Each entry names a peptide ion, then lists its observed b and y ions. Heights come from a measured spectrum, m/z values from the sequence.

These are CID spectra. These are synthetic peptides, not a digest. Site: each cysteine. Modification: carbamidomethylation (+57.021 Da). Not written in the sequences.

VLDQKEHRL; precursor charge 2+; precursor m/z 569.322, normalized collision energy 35
213.160	20	b_2
277.656	3	y_4++
288.203	21	y_2
328.187	14	b_3
341.703	6	y_5++
357.195	1	b_6++
405.733	24	y_6++
425.262	87	y_3
456.245	15	b_4
463.246	100	y_7++
503.775	55	b_8++
519.788	83	y_8++
554.305	72	y_4
584.340	7	b_5
682.399	27	y_5
713.383	31	b_6
810.458	31	y_6
850.442	11	b_7
925.485	41	y_7
1038.569	3	y_8

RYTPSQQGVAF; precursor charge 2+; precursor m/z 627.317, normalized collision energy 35
237.123	19	y_2
320.172	2	b_2
393.213	3	y_4
421.219	23	b_3
459.725	7	b_8++
509.259	50	b_9++
521.272	7	y_5
544.778	100	b_10++
605.304	4	b_5
649.330	1	y_6
733.363	8	b_6
833.415	17	y_8
861.421	7	b_7
918.443	5	b_8
934.463	2	y_9
1017.511	44	b_9
1088.548	4	b_10

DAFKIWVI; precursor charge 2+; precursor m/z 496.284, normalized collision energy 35
187.071	9	b_2
231.170	9	y_2
334.140	7	b_3
381.203	1	b_6++
403.252	5	y_6++
417.250	16	y_3
430.737	34	b_7++
438.771	2	y_7++
462.235	4	b_4
530.334	4	y_4
575.319	9	b_5
658.429	13	y_5
761.398	20	b_6
805.497	31	y_6
860.466	100	b_7

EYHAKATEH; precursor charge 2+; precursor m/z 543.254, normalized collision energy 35
156.077	9	y_1
285.119	3	y_2
386.167	5	y_3
397.201	100	y_7++
401.198	1	b_7++
430.172	22	b_3
457.204	18	y_4
465.719	26	b_8++
478.733	47	y_8++
501.209	16	b_4
585.299	18	y_5
629.304	4	b_5
656.336	39	y_6
700.341	3	b_6
793.395	12	y_7
801.389	3	b_7
930.432	35	b_8

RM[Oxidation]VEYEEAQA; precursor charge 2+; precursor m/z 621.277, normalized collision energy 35
218.114	3	y_2
289.151	2	y_3
403.212	2	b_3
418.193	2	y_4
477.205	15	b_7++
512.724	55	b_8++
532.255	6	b_4
547.236	3	y_5
576.753	100	b_9++
695.318	7	b_5
710.299	2	y_6
824.361	12	b_6
953.403	21	b_7
1024.440	18	b_8

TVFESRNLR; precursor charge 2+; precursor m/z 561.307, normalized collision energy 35
175.119	23	y_1
201.123	18	b_2
279.677	1	y_4++
288.203	9	y_2
323.193	100	y_5++
348.192	4	b_3
360.687	2	b_6++
387.714	8	y_6++
402.246	36	y_3
461.249	38	y_7++
474.251	1	b_8++
477.234	3	b_4
510.783	12	y_8++
645.379	17	y_5
720.367	10	b_6
774.422	6	y_6
834.410	12	b_7
921.490	11	y_7
947.495	39	b_8

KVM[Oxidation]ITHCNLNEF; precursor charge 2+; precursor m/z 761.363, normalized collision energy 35
375.206	2	b_3
409.172	3	y_3
488.290	4	b_4
500.739	5	b_8++
522.256	1	y_4
557.281	7	b_9++
574.264	2	y_9++
589.338	4	b_5
614.302	32	b_10++
636.299	2	y_5
647.781	5	y_10++
678.824	100	b_11++
697.316	4	y_11++
726.397	11	b_6
796.329	4	y_6
886.427	6	b_7
933.388	7	y_7
1000.470	6	b_8
1034.436	7	y_8
1113.554	12	b_9
1147.520	3	y_9
1227.597	2	b_10
1294.555	2	y_10
1393.624	2	y_11

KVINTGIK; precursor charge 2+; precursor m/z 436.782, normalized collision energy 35
147.113	8	y_1
228.171	8	b_2
341.255	3	b_3
418.266	10	y_4
532.309	15	y_5
645.393	100	y_6
726.451	15	b_7
744.461	95	y_7

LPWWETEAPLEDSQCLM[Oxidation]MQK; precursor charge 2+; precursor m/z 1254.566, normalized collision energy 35
397.223	1	b_3
553.247	3	y_4
583.303	4	b_4
666.331	4	y_5
712.345	6	b_5
783.852	2	y_13++
813.393	4	b_6
826.362	7	y_6
898.897	2	y_15++
942.436	24	b_7
954.421	3	y_7
963.418	2	y_16++
1013.473	35	b_8
1041.453	21	y_8
1056.458	4	y_17++
1110.526	10	b_9
1149.497	10	y_18++
1156.479	19	y_9
1198.024	6	y_19++
1223.609	17	b_10
1285.522	7	y_10
1352.652	8	b_11
1398.606	2	y_11
1467.679	11	b_12
1495.659	100	y_12
1554.711	2	b_13
1566.696	45	y_13
1682.770	2	b_14
1695.739	10	y_14
1796.786	15	y_15
1842.800	2	b_15
1925.829	5	y_16
1955.884	3	b_16

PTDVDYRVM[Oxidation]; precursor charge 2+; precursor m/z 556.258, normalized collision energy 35
166.053	7	y_1
199.108	19	b_2
265.122	5	y_2
314.135	35	b_3
399.694	1	y_6++
413.203	28	b_4
421.223	17	y_3
424.201	5	b_7++
473.735	17	b_8++
507.732	3	y_8++
528.230	70	b_5
584.286	100	y_4
691.293	6	b_6
699.313	81	y_5
798.381	31	y_6
847.394	10	b_7
913.408	80	y_7
946.463	17	b_8
1014.456	24	y_8